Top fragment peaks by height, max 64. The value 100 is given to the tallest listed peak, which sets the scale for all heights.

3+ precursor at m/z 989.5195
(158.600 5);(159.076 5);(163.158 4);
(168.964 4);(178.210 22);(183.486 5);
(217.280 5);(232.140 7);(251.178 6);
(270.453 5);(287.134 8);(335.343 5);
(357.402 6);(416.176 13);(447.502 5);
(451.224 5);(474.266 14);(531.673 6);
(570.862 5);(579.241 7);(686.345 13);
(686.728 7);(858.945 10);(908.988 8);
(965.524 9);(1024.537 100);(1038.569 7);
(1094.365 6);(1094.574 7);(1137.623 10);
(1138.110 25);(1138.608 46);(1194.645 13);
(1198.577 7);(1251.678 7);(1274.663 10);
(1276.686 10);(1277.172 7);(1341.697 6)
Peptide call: TGQEYIAQFLVSGAGGLHIPQIPDIEGR
Chance of being right: 90%
Modifications: none | Error: +2.3 ppm | Matched intensity: 62% | Bond coverage: 12 of 27 | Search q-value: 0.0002 | Observed mass: 2965.537 Da
Peak assignments: y2 (232.140) | y4 (474.266) | y6 (686.345) | y9 (1024.537) | y10 (1137.623) | y17++ (858.945) | y20++ (1038.569) | y22++ (1138.110) | y23++ (1194.645) | b2 (159.076) | b3 (287.134) | b4 (416.176) | b5 (579.241) | y22++ isotope (1138.608)

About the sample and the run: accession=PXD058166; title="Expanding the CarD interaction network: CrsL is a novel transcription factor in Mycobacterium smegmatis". The sample derives from Mycolicibacterium smegmatis. The peptides come from proteins digested with trypsin. Mass spectrometer: Orbitrap Fusion Lumos. Fragmentation method: HCD.